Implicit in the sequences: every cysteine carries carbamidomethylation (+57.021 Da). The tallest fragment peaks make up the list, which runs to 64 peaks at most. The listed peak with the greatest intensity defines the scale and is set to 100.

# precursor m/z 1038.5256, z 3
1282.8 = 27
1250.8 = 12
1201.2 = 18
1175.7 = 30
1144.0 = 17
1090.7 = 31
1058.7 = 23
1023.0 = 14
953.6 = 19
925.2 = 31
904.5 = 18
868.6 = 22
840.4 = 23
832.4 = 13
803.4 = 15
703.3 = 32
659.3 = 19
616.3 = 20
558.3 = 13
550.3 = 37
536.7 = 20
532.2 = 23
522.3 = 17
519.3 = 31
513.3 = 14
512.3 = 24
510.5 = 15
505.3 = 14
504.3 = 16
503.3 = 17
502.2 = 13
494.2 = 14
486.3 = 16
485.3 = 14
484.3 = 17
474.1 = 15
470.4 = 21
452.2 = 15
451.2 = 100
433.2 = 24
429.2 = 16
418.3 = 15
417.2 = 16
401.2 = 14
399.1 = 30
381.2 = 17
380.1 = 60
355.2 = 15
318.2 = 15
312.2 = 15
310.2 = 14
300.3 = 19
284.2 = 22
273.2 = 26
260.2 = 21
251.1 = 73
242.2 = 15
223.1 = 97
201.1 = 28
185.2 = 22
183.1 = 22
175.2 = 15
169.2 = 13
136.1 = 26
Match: SYEAVVDGLAM[+15.9949]LIGSHCEIVLHSLQDLK (99%)
PTMs: oxidation on M11 | Calculated mass: 3112.5573 Da | Precursor error: -0.8 ppm | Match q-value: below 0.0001
Assignments:
m/z 136.1: imm. Y
m/z 223.1: a2
m/z 242.2: y2-18
m/z 251.1: b2
m/z 260.2: y2
m/z 380.1: b3
m/z 381.2: b3 isotope
m/z 433.2: b4-18
m/z 451.2: b4
m/z 452.2: b4 isotope
m/z 503.3: y4
m/z 522.3: a5
m/z 532.2: b5-18
m/z 550.3: b5
m/z 616.3: y5
m/z 703.3: y6
m/z 803.4: b8-18
m/z 840.4: y7
m/z 868.6: y15^2+
m/z 925.2: y16^2+
m/z 953.6: y8
m/z 1090.7: y19^2+
m/z 1175.7: y21^2+
m/z 1282.8: y23^2+

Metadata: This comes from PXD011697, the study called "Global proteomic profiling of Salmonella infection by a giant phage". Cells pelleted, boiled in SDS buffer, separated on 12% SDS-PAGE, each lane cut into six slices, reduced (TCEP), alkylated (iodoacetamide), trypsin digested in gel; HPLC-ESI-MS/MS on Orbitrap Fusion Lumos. Peptides were produced with trypsin as the protease. Spectrometer: Orbitrap Fusion Lumos. Fragment masses are of low resolution, good to about 0.5 m/z.